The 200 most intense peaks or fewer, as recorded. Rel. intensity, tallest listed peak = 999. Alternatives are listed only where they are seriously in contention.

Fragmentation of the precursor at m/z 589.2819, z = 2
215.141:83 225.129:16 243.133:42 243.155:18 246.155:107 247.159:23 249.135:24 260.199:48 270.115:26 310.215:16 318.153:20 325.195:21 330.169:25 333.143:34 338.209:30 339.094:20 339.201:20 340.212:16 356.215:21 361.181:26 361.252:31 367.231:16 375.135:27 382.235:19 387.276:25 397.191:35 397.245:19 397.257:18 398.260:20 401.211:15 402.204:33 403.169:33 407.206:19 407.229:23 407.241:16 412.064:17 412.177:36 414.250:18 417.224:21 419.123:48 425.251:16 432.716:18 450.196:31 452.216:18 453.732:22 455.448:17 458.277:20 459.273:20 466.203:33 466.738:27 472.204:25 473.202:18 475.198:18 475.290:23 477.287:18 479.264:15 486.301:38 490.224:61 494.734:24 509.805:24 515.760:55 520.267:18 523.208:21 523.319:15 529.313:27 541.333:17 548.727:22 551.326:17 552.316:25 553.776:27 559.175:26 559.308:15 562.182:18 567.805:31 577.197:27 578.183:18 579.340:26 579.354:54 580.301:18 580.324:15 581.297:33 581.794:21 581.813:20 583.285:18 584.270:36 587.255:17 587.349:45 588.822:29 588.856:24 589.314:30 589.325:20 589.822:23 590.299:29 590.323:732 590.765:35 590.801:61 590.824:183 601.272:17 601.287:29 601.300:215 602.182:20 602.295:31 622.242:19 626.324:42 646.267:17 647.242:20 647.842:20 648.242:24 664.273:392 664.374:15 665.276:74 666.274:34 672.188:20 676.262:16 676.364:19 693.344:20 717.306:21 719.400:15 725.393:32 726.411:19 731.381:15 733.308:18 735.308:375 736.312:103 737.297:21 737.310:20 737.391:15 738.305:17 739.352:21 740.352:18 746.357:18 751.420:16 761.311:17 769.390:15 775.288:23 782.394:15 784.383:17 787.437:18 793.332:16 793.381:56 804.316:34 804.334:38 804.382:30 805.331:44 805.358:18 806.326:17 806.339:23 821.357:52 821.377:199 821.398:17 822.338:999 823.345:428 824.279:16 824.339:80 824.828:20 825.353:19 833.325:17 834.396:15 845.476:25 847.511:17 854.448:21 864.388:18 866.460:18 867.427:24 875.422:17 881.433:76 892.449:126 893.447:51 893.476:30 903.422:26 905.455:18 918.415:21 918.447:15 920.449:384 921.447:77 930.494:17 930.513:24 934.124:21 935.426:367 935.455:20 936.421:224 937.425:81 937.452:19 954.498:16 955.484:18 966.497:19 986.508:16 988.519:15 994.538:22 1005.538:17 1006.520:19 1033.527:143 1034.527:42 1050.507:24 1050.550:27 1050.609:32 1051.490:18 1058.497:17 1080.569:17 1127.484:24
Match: ELLSAC(+71.04)EDAR, 0.99
Calculated mass: 1176.5445 Da | Precursor mass error: +4.0 ppm | Backbone bonds with an ion: 7 of 9 | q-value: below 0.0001 | Species: Homo sapiens
Interpreted peaks:
215.141	a2
243.133	b2
246.155	y2
247.159	y2 13C
338.209	b3-H2O
356.215	b3
361.181	y3
419.123	C(+71.04)ED internal
490.224	y4
515.760	y9-H2O 2+
646.267	y5-H2O
647.242	y5-NH3
664.273	y5
665.276	y5 13C
666.274	y5 13C2
717.306	y6-H2O
735.308	y6
736.312	y6 13C
737.310	y6 13C2
804.334	y7-H2O
822.338	y7
823.345	y7 13C
935.426	y8
936.421	y8 13C
937.425	y8 13C2

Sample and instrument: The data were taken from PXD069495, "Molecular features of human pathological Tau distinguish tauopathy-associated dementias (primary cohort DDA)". Sample source (organism): Homo sapiens. Pathological Tau was isolated from post-mortem brains of people with different tauopathies (Alzheimer disease, familial AD, chronic traumatic encephalopathy, corticobasal degeneration, Pick's disease, progressive supranuclear palsy, dementia with Lewy bodies) and healthy controls to map disease-specific post-translational modifications. This subset holds data-dependent acquisition runs of sarkosyl-insoluble Tau fractions from Alzheimer disease and chronic traumatic encephalopathy cases. Conditions of this sample: material: cerebral cortex; clinical group: chronic traumatic encephalopathy; extract: sarkosyl-insoluble fraction. Proteins were subjected to digestion with trypsin. Run on timsTOF Pro.